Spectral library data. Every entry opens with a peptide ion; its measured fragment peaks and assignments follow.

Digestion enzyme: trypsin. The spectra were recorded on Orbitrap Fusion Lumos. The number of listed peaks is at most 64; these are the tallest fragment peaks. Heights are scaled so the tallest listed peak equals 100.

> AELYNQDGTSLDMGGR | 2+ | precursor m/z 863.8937
146.075 14
169.924 14
175.119 16 y1
201.088 42 b2
314.173 36 b3
314.791 18
420.200 37 y4
535.232 19 y5
735.349 31 y7
799.467 100
893.411 74 y9
955.321 19
1008.447 74 y10
1136.504 34 y11
1165.576 20
1250.548 57 y12
ID confidence: 0.99